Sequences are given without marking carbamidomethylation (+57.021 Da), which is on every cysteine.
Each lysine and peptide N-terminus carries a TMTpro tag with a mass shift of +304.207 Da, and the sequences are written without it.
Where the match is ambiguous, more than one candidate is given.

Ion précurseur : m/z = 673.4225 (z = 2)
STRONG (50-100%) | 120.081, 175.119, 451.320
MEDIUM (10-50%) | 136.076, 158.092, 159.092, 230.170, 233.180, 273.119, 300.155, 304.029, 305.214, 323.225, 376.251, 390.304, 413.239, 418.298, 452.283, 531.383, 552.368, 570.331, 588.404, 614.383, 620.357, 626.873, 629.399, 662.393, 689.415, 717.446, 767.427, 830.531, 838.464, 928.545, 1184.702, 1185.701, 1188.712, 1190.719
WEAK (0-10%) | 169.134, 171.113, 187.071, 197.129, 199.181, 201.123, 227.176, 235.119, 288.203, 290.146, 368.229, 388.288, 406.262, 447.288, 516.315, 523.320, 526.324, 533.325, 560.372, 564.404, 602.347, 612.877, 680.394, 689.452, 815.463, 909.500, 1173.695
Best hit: LLGELLLDR
P(correct): 0.50
Other candidates: LLGELILDR, 0.50
Neutral mass: 1344.830 Da
Explained peaks (top candidate): {"y1": 175.119, "b1": 418.298, "intact tag": 305.214, "b4": 717.446, "b5": 830.531, "y5": 629.399, "internal-LGE": 300.155, "a1": 390.304, "y1-NH3": 158.092, "y8": 928.545, "internal-LGEL": 413.239, "b2": 531.383, "y2-NH3": 273.119, "b3": 588.404, "y7": 815.463, "a4": 689.452, "y2": 290.146, "y4": 516.315}

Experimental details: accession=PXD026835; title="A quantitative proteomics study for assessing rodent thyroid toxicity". Origin (species): Rattus norvegicus. Recorded for this sample: strain: Wistar (RjHan:WI), male; material: liver; fraction: 1. Enzyme used for proteolysis: trypsin. The fragmentation method was HCD, and the measurements were made on Q Exactive HF.